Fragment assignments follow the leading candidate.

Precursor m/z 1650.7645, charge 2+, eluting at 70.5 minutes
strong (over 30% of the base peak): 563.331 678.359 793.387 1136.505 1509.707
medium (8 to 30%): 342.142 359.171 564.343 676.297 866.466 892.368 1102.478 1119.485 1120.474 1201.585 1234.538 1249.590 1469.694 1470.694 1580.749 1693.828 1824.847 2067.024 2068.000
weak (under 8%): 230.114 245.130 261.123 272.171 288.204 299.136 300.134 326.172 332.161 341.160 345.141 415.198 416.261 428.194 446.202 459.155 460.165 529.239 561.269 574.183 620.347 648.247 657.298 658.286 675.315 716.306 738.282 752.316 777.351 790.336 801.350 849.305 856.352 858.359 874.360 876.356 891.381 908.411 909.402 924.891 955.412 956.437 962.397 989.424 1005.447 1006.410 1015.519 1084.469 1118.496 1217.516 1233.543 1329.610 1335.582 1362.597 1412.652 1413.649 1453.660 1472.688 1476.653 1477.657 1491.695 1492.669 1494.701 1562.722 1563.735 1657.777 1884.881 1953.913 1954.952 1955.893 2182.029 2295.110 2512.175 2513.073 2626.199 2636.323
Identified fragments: 288.204 (y(2)); 416.261 (y(3)); 563.331 (y(4)); 678.359 (y(5)); 793.387 (y(6)); 908.411 (y(7)); 1136.505 (y(9)); 1249.590 (y(10)); 1412.652 (y(11)); 1509.707 (y(12)); 1580.749 (y(13)); 1693.828 (y(14)); 1824.847 (y(15)); 1953.913 (y(16)); 2067.024 (y(17)); 2182.029 (y(18)); 2295.110 (y(19)); 2626.199 (y(22)); 359.171 (b(3)); 446.202 (b(4)); 675.315 (b(6)); 790.336 (b(7)); 891.381 (b(8)); 1006.410 (b(9)); 1119.485 (b(10)); 1234.538 (b(11)); 1476.653 (b(13)); 1118.496 (y(9)-18); 1491.695 (y(12)-18); 1492.669 (y(12)-17); 1562.722 (y(13)-18); 1563.735 (y(13)-17); 341.160 (b(3)-18); 342.142 (b(3)-17); 428.194 (b(4)-18); 529.239 (b(5)-18); 657.298 (b(6)-18); 658.286 (b(6)-17); 874.360 (b(8)-17); 1102.478 (b(10)-17); 1217.516 (b(11)-17); 1329.610 (b(12)-18); 230.114 (int. TQ); 245.130 (int. PF); 261.123 (int. PY); 332.161 (int. PFS); 345.141 (int. TQD); 459.155 (int. PMDD); 460.165 (int. QDTD); 561.269 (int. PFSTQ); 574.183 (int. PMDDD); 676.297 (int. PFSTQD); 1413.649 (y(11)+i); 1477.657 (b(13)+i)
Peptide: NPFSTQDTDLDLEMLAPYIPMDDDFQLR (confidence 0.99)
Molecular formula: C145H218N34O50S2; Precursor error: +4.3 ppm; Explained intensity: 73%; Cleavages seen: 22 of 27; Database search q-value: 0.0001; Source protein: Hypoxia-inducible factor 1-alpha (HIF1A, Q16665); Organism: Homo sapiens

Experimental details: The biological material was derived from Homo sapiens. The sample: material: in vitro kinase reaction (recombinant GST-HIF1a); treatment: kinase: PLK1 K82R (kinase-dead control). The enzyme used for digestion was trypsin. How were the spectra acquired? On Q Exactive, using HCD.